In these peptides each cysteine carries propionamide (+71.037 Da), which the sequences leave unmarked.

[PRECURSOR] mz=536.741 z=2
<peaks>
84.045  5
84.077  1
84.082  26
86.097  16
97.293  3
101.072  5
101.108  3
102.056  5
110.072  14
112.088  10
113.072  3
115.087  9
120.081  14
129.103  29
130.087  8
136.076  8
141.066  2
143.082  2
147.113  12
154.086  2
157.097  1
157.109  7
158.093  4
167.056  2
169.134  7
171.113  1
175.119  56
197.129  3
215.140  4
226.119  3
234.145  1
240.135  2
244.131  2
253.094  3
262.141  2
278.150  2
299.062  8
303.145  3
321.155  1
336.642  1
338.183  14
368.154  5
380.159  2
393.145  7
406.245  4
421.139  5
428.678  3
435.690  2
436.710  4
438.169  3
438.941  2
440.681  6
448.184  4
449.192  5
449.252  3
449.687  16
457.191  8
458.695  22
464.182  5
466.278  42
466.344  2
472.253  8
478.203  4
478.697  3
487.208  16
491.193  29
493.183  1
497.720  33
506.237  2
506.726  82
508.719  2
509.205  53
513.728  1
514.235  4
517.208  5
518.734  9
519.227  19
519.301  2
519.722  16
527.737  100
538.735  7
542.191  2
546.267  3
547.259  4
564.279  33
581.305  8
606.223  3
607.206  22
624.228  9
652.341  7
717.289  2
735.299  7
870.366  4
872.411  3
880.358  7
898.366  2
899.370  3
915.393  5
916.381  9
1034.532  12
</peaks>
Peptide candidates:
  VGPEADKYR plus a calcium ion in place of two protons (+37.947 Da), site not determined: probable, 90%
Neutral mass: 1071.467 Da
Labelled peaks: [(84.082, "imm. K-NH3"), (101.108, "imm. K"), (112.088, "imm. R-NH3"), (129.103, "a2"), (136.076, "imm. Y"), (157.097, "b2"), (157.109, "y1-H2O"), (158.093, "y1-NH3"), (175.119, "y1"), (244.131, "int DK"), (321.155, "y2-NH3"), (338.183, "y2"), (368.154, "b7++"), (393.145, "a4"), (421.139, "b4"), (440.681, "b8-H2O++"), (449.252, "y3-NH3"), (449.687, "b8++"), (458.695, "y7++"), (466.278, "y3"), (478.203, "y8-H2O++"), (478.697, "y8-NH3++"), (487.208, "y8++"), (527.737, "prec-H2O++"), (564.279, "y4-NH3"), (581.305, "y4"), (607.206, "b6"), (652.341, "y5"), (717.289, "b7-H2O"), (735.299, "b7"), (870.366, "a8"), (880.358, "b8-H2O"), (898.366, "b8"), (916.381, "y7")]

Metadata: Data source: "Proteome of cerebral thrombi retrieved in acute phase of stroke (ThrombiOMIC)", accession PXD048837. Biological source: Homo sapiens. The sample: material: cerebral thrombus; clinical group: acute ischemic stroke with large vessel occlusion; treatment: mechanical thrombectomy; extract: gel portion 130-40 kDa, in-gel tryptic digest. enzyme=trypsin. Fragmentation was carried out by HCD, with Q Exactive as the instrument.